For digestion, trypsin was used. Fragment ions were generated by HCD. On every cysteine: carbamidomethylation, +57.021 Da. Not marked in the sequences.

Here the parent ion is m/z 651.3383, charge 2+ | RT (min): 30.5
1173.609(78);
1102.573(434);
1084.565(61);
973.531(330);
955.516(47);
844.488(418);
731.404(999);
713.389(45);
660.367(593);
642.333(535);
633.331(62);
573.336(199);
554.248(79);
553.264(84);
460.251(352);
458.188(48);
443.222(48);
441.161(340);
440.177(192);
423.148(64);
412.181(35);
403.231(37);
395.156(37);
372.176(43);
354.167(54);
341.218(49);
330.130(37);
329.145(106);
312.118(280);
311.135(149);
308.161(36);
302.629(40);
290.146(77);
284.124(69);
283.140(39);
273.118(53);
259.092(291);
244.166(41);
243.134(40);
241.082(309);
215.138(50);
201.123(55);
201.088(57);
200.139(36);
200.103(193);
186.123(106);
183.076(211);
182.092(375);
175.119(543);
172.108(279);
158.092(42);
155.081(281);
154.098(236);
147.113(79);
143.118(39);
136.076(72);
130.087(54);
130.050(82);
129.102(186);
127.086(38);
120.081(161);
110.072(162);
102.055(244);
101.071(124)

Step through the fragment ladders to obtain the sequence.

Precursor: m/z 651.3383; charge: 2+; neutral mass: 1300.662 Da.

y ladder, read from the C-terminal end, beginning with water plus a proton (19.018):
y1 175.119: +156.101 = R
y2 290.146: +115.027 = D
y3 403.231: +113.085 = L/I
y4 460.251: +57.020 = G
y5 573.336: +113.085 = L/I
y6 660.367: +87.031 = S
y7 731.404: +71.037 = A
y8 844.488: +113.084 = L/I
y9 973.531: +129.043 = E
y10 1102.573: +129.042 = E
y11 1173.609: +71.036 = A
The gap from the last y ion to the whole peptide (MH+) is 128.06, which corresponds to Q

b series (read from the N-terminus; start 1.007, a proton):
b2 200.103: +199.096 = a gap, perhaps A + Q
b3 329.145: +129.042 = E
b4 458.188: +129.043 = E

Matched peptide: QAEELASLGLDR. Calculated mass: 1300.662 Da. Telling L from I takes more than these masses.

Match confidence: 99%
Fragment annotation:
mz,ion
101.071,a1
102.055,imm(E)
158.092,y1-NH3
172.108,a2
175.119,y1
182.092,b2-H2O
183.076,b2-NH3
200.103,b2
201.088,int(AE)
201.123,int(SL)
215.138,int(EL-CO)
241.082,int(EE-H2O)
243.134,int(EL)
259.092,int(EE)
273.118,y2-NH3
290.146,y2
311.135,b3-H2O
312.118,b3-NH3
329.145,b3
330.130,int(AEE)
354.167,int(EEL-H2O)
372.176,int(EEL)
403.231,y3
440.177,b4-H2O
441.161,b4-NH3
443.222,y4-NH3
458.188,b4
460.251,y4
553.264,b5-H2O
554.248,b5-NH3
573.336,y5
642.333,prec-H2O²⁺
660.367,y6
713.389,y7-H2O
731.404,y7
844.488,y8
955.516,y9-H2O
973.531,y9
1084.565,y10-H2O
1102.573,y10
1173.609,y11